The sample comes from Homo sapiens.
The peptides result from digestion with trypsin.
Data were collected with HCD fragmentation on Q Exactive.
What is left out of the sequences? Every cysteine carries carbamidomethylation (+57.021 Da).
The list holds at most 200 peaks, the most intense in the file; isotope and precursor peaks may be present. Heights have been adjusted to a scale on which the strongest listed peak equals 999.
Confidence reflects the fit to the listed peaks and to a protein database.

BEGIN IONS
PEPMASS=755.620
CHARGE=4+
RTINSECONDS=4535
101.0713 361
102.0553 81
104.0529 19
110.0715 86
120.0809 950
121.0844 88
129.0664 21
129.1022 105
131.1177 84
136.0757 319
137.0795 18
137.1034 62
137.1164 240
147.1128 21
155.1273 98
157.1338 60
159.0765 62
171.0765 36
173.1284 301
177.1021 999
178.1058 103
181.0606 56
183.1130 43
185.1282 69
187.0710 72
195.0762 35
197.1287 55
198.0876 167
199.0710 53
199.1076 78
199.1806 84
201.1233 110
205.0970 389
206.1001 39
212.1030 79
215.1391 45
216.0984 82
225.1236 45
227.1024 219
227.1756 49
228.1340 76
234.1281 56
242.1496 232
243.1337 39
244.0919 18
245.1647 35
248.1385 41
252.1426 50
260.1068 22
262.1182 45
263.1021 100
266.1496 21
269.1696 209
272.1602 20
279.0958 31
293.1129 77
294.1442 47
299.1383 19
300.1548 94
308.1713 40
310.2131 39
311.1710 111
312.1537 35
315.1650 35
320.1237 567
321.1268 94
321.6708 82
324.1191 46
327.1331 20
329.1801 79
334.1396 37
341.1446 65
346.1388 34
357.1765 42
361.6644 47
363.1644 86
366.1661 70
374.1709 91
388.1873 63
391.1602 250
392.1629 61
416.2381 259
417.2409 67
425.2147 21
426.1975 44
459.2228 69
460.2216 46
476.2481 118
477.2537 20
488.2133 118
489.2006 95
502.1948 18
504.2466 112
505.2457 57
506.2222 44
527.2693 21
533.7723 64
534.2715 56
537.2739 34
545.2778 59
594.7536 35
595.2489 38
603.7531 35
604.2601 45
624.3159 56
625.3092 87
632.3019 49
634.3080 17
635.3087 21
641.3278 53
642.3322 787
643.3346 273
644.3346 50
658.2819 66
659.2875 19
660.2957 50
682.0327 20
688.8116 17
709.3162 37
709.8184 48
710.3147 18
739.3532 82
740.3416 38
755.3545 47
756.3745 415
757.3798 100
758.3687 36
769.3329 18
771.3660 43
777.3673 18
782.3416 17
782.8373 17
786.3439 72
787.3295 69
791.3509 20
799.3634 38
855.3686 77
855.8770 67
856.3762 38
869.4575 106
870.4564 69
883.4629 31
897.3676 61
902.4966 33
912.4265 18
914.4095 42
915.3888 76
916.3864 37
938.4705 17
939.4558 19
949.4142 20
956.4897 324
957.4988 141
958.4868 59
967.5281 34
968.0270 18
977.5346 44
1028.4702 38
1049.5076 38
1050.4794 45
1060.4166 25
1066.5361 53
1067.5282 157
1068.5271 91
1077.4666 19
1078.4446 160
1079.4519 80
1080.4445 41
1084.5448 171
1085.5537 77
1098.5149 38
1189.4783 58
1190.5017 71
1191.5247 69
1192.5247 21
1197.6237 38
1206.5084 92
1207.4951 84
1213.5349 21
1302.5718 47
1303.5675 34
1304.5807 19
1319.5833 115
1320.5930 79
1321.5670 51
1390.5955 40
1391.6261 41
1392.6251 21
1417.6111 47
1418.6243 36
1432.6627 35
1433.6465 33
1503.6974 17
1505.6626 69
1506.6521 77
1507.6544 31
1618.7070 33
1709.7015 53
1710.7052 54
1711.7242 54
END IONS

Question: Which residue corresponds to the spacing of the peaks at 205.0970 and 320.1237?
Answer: Taking the difference yields 115.0267, in agreement with aspartate (D), residue mass 115.0269.

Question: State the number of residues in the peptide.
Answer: Its length is 25 residues.

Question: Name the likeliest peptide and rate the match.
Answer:
1. GFDALQYQEHLDYEIIQSLNPEFNK[Label:13C(6)15N(2)] [high]

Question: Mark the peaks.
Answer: 177.1021 -> a2+; 120.0809 -> imm F; 642.3322 -> y5+; 320.1237 -> b3+; 205.0970 -> b2+; 101.0713 -> imm Q; 956.4897 -> y8+; 136.0757 -> imm Y; 173.1284 -> internal-SL-CO; 643.3346 -> y5+ isotope; 416.2381 -> y3+; 391.1602 -> b4+; 137.1164 -> y1-H2O+; 242.1496 -> internal-LQ; 227.1024 -> internal-PE; 269.1696 -> y2+; 1084.5448 -> y9+; 198.0876 -> internal-QS-H2O; 1067.5282 -> y9-NH3+; 957.4988 -> y8+ isotope; 476.2481 -> a5+; 488.2133 -> internal-NPEF; 504.2466 -> b5+; 311.1710 -> internal-IQS-H2O; 201.1233 -> internal-SL; 869.4575 -> y7+; 178.1058 -> a2+ isotope; 263.1021 -> internal-FD; 155.1273 -> y1+; 300.1548 -> internal-DAL; 321.1268 -> b3+ isotope; 1068.5271 -> y9-NH3+ isotope; 374.1709 -> internal-PEF; 121.0844 -> imm F isotope; 625.3092 -> y5-NH3+; 110.0715 -> imm H; 363.1644 -> a4+; 199.1806 -> internal-II-CO; 216.0984 -> internal-QS; 739.3532 -> y6-NH3+; 321.6708 -> y5++; 102.0553 -> imm E; 329.1801 -> internal-IQS; 212.1030 -> internal-NP; 199.1076 -> internal-PE-CO; 855.3686 -> b14++; 1085.5537 -> y9+ isotope; 293.1129 -> internal-YE; 228.1340 -> internal-LN; 187.0710 -> internal-DA; 870.4564 -> y7+ isotope; 185.1282 -> internal-AL; 417.2409 -> y3+ isotope; 855.8770 -> b14++ isotope; 341.1446 -> internal-NPE; 533.7723 -> y9-H2O++; 159.0765 -> internal-DA-CO; 392.1629 -> b4+ isotope; 157.1338 -> internal-AL-CO; 545.2778 -> y4+; 505.2457 -> b5+ isotope; 534.2715 -> y9-H2O++ isotope; 624.3159 -> y5-H2O+; 1066.5361 -> y9-H2O+; 252.1426 -> y2-NH3+; 644.3346 -> y5+ 2nd isotope; 227.1756 -> internal-II; 632.3019 -> b6+; 709.8184 -> b12++ isotope; 225.1236 -> internal-EI-H2O; 215.1391 -> internal-EI-CO; 262.1182 -> internal-FN; 183.1130 -> internal-SL-H2O; 206.1001 -> b2+ isotope; 243.1337 -> internal-EI; 856.3762 -> b14++ 2nd isotope; 1197.6237 -> y10+; 334.1396 -> internal-FDA; 709.3162 -> b12++; 315.1650 -> internal-SLN; 279.0958 -> internal-DY; 527.2693 -> y4-H2O+; 477.2537 -> a5+ isotope; 939.4558 -> y8-NH3+; 137.0795 -> imm Y isotope; 710.3147 -> b12++ 2nd isotope; 938.4705 -> y8-H2O+; 782.3416 -> b13-NH3++; 782.8373 -> b13-NH3++ isotope

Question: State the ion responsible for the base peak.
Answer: m/z 177.1021 is assigned as a2+, that is, the first 2 residues (GF), charge 1+, minus CO.

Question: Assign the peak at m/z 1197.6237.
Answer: m/z 1197.6237 corresponds to y10+, i.e. the last 10 residues (IQSLNPEFNK), charge 1+.

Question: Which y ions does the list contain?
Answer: y1, y2, y3, y4, y5, y7, y8, y9 and y10.